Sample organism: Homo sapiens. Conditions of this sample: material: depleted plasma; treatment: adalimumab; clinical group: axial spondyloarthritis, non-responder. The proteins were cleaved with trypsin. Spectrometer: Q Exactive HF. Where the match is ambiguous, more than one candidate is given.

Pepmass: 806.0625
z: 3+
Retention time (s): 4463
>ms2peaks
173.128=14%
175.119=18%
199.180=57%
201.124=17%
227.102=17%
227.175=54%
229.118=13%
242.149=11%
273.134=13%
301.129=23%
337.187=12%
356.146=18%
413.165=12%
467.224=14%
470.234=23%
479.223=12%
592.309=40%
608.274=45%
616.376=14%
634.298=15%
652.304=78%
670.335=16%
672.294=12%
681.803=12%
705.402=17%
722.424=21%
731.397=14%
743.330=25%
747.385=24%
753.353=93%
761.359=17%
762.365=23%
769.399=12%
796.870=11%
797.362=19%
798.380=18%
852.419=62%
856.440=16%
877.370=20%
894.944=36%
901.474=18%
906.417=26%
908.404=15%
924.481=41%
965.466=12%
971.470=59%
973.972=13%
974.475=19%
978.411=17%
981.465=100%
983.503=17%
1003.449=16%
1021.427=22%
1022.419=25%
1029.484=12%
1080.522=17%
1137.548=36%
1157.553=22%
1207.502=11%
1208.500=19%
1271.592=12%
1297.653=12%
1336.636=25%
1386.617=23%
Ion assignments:
| m/z | ion |
|---|---|
| 175.119 | y1 +R |
| 467.224 | y3 +YE |
| 652.304 | y5 +GQ |
| 753.353 | y6 +T |
| 852.419 | y7 +V |
| 981.465 | y8 +E |
| 1080.522 | y9 +V |
| 1137.548 | y10 +G |
| 722.424 | b7 |
| 924.481 | b9 +SD |
| 634.298 | y5-H2O |
| 479.223 | b5-NH3 |
| 592.309 | b6-NH3 |
| 705.402 | b7-NH3 |
Proposed sequence: QGPVNLLSDPEQGVEVTGQYER as its M+1 isotope (likely, 70%); or QGPVNLLSDPEQ(deam)GVEVTGQYER (unlikely, 15%)
The 1 Da shift has two readings: isotope or deamidation.
Species: Homo sapiens